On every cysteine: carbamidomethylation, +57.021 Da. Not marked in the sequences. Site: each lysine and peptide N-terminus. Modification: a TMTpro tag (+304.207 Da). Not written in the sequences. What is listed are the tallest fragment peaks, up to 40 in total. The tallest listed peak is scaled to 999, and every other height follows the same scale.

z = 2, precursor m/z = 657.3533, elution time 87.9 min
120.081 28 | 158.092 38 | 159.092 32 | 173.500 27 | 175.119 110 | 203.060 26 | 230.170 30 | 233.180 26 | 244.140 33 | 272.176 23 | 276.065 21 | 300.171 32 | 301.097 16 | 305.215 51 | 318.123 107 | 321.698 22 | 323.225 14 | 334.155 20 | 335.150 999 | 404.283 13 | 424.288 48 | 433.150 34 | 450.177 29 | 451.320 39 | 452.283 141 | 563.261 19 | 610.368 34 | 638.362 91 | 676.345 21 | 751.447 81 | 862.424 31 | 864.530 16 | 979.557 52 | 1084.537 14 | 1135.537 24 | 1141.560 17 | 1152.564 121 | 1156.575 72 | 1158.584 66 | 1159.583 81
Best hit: FWLIDCR
Match probability: 0.99
Elemental formula: C55[13C]7H93N13[15N]2O14S | Intensity explained: 76% | Backbone bonds with an ion: 6 of 6 | Precursor neutral mass: 1312.692 Da | Order not shown by the fragments: none
Marked peaks: 120.08 -> F immonium; 158.09 -> y1-NH3; 159.09 -> W immonium; 175.12 -> y1; 272.18 -> internal WL-CO; 276.07 -> internal DC; 300.17 -> internal WL; 305.22 -> whole tag; 318.12 -> y2-NH3; 335.15 -> y2; 424.29 -> a1; 433.15 -> y3-NH3; 450.18 -> y3; 452.28 -> b1; 563.26 -> y4; 610.37 -> a2; 638.36 -> b2; 676.35 -> y5; 751.45 -> b3; 862.42 -> y6; 864.53 -> b4; 979.56 -> b5

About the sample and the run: This sample is of Rattus norvegicus origin. Conditions of this sample: material: whole brain. The enzyme used for digestion was trypsin. Instrument used: Orbitrap Fusion. Fragmentation used: HCD.